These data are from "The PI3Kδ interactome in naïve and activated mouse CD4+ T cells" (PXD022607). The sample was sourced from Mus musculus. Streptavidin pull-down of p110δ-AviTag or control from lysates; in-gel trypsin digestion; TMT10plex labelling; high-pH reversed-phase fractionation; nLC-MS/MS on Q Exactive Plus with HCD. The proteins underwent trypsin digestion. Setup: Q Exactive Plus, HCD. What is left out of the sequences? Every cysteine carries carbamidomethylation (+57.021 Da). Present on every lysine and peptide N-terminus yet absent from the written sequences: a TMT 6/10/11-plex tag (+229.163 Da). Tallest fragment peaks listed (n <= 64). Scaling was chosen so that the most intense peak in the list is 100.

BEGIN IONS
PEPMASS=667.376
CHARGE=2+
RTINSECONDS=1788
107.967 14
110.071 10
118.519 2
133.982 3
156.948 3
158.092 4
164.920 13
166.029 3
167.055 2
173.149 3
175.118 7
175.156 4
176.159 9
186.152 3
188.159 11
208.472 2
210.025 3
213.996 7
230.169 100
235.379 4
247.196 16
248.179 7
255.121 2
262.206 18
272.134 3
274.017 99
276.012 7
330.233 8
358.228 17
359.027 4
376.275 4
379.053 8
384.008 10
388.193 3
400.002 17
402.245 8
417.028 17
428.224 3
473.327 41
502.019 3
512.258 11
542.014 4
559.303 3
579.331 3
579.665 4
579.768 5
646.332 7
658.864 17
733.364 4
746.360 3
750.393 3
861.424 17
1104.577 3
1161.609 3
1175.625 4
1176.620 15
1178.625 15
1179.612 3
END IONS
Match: QNSSSQPK (confidence 98%)
Modified residues: only the fixed ones | Calculated mass: 1332.7403 Da | Explained intensity: 35% | Cleavages seen: 6 of 7 | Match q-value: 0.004 | Protein: Ankyrin repeat domain 50 (Ankrd50, F7BE84) | Organism: Mus musculus
Annotation: 230.169 tag ion; 473.327 y2; 861.424 b6; 658.864 precursor-NH3²⁺; 358.228 b1; 330.233 a1; 646.332 b4; 733.364 b5; 376.275 y1; 559.303 b3